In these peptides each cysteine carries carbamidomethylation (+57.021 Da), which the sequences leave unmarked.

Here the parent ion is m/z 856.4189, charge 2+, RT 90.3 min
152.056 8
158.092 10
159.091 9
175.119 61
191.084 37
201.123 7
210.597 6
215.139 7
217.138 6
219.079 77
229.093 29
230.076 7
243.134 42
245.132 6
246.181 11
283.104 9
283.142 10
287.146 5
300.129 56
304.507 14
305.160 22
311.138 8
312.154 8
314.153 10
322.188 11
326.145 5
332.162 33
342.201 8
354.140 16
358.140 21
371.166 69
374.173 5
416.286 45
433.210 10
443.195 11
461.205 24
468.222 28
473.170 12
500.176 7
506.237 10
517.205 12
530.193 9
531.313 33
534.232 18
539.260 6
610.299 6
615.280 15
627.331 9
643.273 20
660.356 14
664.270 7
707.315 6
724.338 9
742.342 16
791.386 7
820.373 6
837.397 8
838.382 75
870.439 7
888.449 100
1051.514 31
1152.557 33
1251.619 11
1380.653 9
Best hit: SMLEVTYPMEN[+0.9840]GIVK 99%
Modified residues: deamidation on N11 | Monoisotopic mass: 1710.8208 Da | Explained intensity: 45% | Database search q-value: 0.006 | Order taken from the database: S1-M2, P8-M9, G12-I13, V14-K15
Peak identities: 246.181 y2; 416.286 y4; 531.313 y5; 660.356 y6; 888.449 y8; 1051.514 y9; 1152.557 y10; 1251.619 y11; 219.079 b2; 332.162 b3; 461.205 b4; 870.439 y8-H2O; 314.153 b3-H2O; 443.195 b4-H2O; 191.084 a2; 433.210 a4; 342.201 int LEV; 358.140 int PME; 374.173 int MLE; 473.170 int PMEN[+0.9840]; 530.193 int PMEN[+0.9840]G; 643.273 int PMEN[+0.9840]GI

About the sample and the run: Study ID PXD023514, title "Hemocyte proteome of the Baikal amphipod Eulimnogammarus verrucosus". Sample details: organism: Eulimnogammarus verrucosus; material: hemocytes. Proteins were cut into peptides with trypsin. MS used: Q Exactive.